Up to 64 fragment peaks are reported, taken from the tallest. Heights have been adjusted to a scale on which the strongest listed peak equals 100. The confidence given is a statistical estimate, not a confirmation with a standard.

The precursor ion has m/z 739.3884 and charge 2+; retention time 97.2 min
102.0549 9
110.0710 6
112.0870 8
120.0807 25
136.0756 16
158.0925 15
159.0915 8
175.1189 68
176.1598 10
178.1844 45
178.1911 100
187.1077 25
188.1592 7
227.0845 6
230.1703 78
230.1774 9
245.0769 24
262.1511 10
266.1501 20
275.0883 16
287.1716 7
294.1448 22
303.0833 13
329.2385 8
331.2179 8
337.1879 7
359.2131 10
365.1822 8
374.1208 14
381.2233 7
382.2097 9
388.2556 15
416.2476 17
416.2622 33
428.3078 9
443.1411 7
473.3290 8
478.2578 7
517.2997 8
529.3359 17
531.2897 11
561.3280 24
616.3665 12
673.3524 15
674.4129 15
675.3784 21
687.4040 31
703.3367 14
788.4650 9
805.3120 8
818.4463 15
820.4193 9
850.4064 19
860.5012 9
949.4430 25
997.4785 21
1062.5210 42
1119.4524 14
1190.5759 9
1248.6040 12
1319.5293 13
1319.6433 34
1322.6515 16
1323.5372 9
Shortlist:
#1 (tmt)-WISAMEDQLR	0.99
PTMs: a TMT 6/10/11-plex tag on the N-terminus
Chemical formula: C62[13C]4H105N16[15N]O19S
Theoretical neutral mass: 1476.7598 Da
Precursor error: +1.7 ppm
Source protein: Spectrin beta chain, erythrocytic (SPTB, P11277)
Taxon: Homo sapiens
Observed mass: 1476.762 Da
Peak annotations: 175.1189 y1, 416.2622 y3, 531.2897 y4, 949.4430 y8, 416.2476 b1, 529.3359 b2, 616.3665 b3, 687.4040 b4, 818.4463 b5, 1062.5210 b7, 1190.5759 b8, 158.0925 y1-NH3, 388.2556 a1, 102.0549 imm E, 112.0870 imm R-NH3, 159.0915 imm W, 230.1703 tag ion

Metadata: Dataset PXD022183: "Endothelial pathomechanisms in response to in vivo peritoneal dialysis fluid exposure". Origin (species): Homo sapiens. The study examines how exposure to conventional glucose-based peritoneal dialysis fluid changes the proteome of peritoneal vascular endothelium. Omental arterioles were micro-dissected from biopsies of children on peritoneal dialysis and of age-matched controls with normal renal function, then compared by TMT multiplexed proteomics; a parallel in vitro endothelial cell model tested dialysis fluid with and without alanyl-glutamine. The enzyme used for digestion was trypsin. Recorded with HCD fragmentation (instrument: Q Exactive).